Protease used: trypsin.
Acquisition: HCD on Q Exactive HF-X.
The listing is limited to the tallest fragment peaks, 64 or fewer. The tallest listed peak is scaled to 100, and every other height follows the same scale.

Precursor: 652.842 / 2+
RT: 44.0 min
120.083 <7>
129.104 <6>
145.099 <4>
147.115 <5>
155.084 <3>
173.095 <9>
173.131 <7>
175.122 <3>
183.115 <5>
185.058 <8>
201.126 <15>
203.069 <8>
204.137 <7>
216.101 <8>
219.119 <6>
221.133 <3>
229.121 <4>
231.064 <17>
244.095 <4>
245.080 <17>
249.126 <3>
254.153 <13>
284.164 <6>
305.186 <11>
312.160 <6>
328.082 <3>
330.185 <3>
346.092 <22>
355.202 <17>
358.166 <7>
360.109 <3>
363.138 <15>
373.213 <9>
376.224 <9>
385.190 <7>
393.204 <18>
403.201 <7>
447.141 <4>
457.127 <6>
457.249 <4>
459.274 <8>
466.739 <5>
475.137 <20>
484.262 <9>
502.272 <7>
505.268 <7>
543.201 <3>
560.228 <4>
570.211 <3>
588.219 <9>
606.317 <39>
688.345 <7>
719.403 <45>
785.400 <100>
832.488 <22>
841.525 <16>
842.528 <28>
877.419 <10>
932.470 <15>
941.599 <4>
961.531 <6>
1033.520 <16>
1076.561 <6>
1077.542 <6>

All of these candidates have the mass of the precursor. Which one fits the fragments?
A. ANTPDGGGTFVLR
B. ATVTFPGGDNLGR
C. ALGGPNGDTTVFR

B. How many b and y ions does each candidate match? 1 for A, 10 for B and 1 for C.

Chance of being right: 99%
Peak labels: F immonium 120.083, a2+ 145.099, b2-H2O+ 155.084, b2+ 173.095, y1+ 175.122, b3-H2O+ 254.153, b4-H2O+ 355.202, b4+ 373.213, y8++ 393.204, int. TFPG 403.201, y4+ 459.274, y9++ 466.739, b5-H2O+ 502.272, y7+ 688.345, y8+ 785.400, y9+ 932.470, y10+ 1033.520
Further peaks fit a co-eluting peptide: DDDELITEATGK (2+), giving y1+ 147.115, y2+ 204.137, b2+ 231.064, y3+ 305.186, b3+ 346.092, y4+ 376.224, b4+ 475.137, y5+ 505.268, b5+ 588.219, y6+ 606.317, y7+ 719.403, y8+ 832.488, y9+ 961.531, y10+ 1076.561